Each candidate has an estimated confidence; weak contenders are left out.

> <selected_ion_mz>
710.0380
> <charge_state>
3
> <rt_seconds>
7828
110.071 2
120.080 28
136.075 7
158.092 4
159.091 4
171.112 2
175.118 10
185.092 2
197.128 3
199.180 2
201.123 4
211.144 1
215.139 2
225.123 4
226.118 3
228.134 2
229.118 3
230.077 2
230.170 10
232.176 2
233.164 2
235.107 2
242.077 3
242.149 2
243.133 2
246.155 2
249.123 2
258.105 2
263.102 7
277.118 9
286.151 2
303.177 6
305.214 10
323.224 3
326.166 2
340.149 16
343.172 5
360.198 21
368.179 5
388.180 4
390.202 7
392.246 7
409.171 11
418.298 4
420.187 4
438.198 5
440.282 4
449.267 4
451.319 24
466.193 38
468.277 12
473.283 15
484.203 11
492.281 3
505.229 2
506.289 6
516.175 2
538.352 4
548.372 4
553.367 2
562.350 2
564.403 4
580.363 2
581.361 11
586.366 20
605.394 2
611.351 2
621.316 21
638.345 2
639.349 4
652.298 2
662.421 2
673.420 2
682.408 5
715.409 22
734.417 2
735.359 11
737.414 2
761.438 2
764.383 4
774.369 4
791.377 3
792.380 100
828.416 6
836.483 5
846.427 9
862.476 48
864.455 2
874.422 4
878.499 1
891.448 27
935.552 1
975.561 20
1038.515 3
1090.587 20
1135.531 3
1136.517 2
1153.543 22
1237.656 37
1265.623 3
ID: [+304.2071]-SGGDNGVFDIFELIGGAR
Est. probability: 99%
Theoretical neutral mass: 2127.0921 Da
From protein: Thrombospondin-1 (Thbs1, P35441)
Cleavage: one end was not made by the enzyme
Order not fixed by the main ion series: none
Peaks accounted for: [(120.080, "F immonium"), (158.092, "y1-17"), (171.112, "internal IG"), (175.118, "y1"), (201.123, "internal DI-28"), (215.139, "internal EL-28"), (225.123, "internal EL-18"), (228.134, "internal IGG"), (229.118, "internal DI"), (230.077, "internal DN"), (235.107, "internal FD-28"), (243.133, "internal EL"), (246.155, "y2"), (249.123, "internal FE-28"), (263.102, "internal FD"), (277.118, "internal FE"), (286.151, "y3-17"), (303.177, "y3"), (305.214, "whole tag"), (343.172, "y4-17"), (360.198, "y4"), (390.202, "internal IFE"), (392.246, "b1"), (449.267, "b2"), (473.283, "y5"), (505.229, "internal DIFE"), (506.289, "b3"), (586.366, "y6"), (621.316, "b4"), (715.409, "y7"), (735.359, "b5"), (764.383, "a6"), (774.369, "b6-18"), (792.380, "b6"), (862.476, "y8"), (874.422, "b7-17"), (891.448, "b7"), (975.561, "y9"), (1038.515, "b8"), (1090.587, "y10"), (1135.531, "b9-18"), (1136.517, "b9-17"), (1153.543, "b9"), (1237.656, "y11")]

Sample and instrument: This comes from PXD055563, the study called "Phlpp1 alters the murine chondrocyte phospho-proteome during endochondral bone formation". Sample source (organism): Mus musculus. Conditions of this sample: material: chondrocytes; extract: total protein (unenriched); fraction: 12. The enzyme used for digestion was trypsin. The peptides were measured on Orbitrap Fusion Lumos.